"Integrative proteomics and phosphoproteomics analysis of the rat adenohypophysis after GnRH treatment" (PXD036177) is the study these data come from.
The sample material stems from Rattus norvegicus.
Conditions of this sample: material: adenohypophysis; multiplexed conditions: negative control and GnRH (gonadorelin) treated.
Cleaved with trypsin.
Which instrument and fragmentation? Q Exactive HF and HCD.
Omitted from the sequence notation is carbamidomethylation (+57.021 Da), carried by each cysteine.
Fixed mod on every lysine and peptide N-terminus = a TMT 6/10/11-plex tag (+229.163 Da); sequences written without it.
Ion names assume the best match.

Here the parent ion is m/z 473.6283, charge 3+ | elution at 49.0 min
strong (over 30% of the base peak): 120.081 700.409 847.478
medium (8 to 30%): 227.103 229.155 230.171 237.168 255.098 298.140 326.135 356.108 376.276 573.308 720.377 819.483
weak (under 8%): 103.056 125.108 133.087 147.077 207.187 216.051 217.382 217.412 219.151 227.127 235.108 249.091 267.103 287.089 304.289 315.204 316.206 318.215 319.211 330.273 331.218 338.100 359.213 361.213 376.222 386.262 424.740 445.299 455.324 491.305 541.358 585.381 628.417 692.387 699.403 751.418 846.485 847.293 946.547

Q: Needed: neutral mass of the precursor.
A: 1417.863 Da, which is the difference m/z − 1.00728 multiplied by 3.

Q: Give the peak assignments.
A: imm(F) at 120.081, cleaved tag at 230.171, y2^2+ at 237.168, a1 at 331.218, b1 at 359.213, y1 at 376.276, b3 at 585.381, b4 at 700.409, a5 at 819.483, b5 at 847.478, b6 at 946.547

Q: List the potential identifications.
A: ELLDFVPK
Match probability: 95%